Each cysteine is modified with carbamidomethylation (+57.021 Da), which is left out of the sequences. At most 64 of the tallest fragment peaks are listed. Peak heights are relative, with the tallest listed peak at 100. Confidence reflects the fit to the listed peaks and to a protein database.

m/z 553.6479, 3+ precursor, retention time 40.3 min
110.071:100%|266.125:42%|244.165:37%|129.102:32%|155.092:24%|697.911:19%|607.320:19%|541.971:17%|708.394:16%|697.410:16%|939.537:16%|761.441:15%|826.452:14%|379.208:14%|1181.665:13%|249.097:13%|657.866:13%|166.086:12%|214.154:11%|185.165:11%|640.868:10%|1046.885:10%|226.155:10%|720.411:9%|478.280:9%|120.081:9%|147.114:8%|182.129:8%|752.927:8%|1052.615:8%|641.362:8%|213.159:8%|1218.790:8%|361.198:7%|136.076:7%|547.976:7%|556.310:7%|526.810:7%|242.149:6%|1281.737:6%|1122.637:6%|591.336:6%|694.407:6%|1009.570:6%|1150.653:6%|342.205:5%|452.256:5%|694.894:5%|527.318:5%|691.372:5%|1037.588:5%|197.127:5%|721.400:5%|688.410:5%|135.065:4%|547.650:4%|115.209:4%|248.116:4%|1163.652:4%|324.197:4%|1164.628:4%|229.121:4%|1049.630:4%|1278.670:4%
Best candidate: HQLVEIINRPNTPK
Match confidence: 99%
Molecular formula: C73H123N23O21; Intensity explained: 75%; Bonds covered: 11 of 13; From protein: Transportin-1 (TNPO1, Q92973); Location: 760-773; Taxon: Homo sapiens; Measured neutral mass: 1657.922 Da
Fragment ions:
110.071:100% "immonium H"|266.125:42% "b(2)"|244.165:37% "y(2)"|129.102:32% "y(1)-H2O"|155.092:24% "?"|697.911:19% "y(12)^2 13C"|607.320:19% "b(5)"|541.971:17% "?"|708.394:16% "b(12)^2"|697.410:16% "y(12)^2"|939.537:16% "y(8)"|761.441:15% "y(13)^2"|826.452:14% "y(7)"|379.208:14% "b(3)"|1181.665:13% "y(10)"|249.097:13% "b(2)-NH3"|657.866:13% "b(11)^2"|166.086:12% "?"|214.154:11% "QL-CO internal"|185.165:11% "LV-CO internal"|640.868:10% "y(11)^2"|1046.885:10% "?"|226.155:10% "y(2)-H2O"|720.411:9% "b(6)"|478.280:9% "b(4)"|120.081:9% "?"|147.114:8% "y(1)"|182.129:8% "?"|752.927:8% "y(13)-NH3^2"|1052.615:8% "y(9)"|641.362:8% "?"|213.159:8% "LV internal"|1218.790:8% "?"|361.198:7% "b(3)-H2O"|136.076:7% "?"|547.976:7% "precursor-NH3^3"|556.310:7% "y(5)"|526.810:7% "y(9)^2"|242.149:6% "QL internal"|1281.737:6% "?"|1122.637:6% "?"|591.336:6% "y(10)^2"|694.407:6% "y(6)-H2O"|1009.570:6% "?"|1150.653:6% "?"|342.205:5% "LVE internal"|452.256:5% "?"|694.894:5% "?"|527.318:5% "?"|691.372:5% "?"|1037.588:5% "?"|197.127:5% "?"|721.400:5% "?"|688.410:5% "y(12)-H2O^2"|135.065:4% "?"|547.650:4% "precursor-H2O^3"|115.209:4% "?"|248.116:4% "b(2)-H2O"|1163.652:4% "y(10)-H2O"|324.197:4% "?"|1164.628:4% "y(10)-NH3"|229.121:4% "?"|1049.630:4% "?"|1278.670:4% "?"

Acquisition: organism=Homo sapiens. Fragmentation mode: HCD.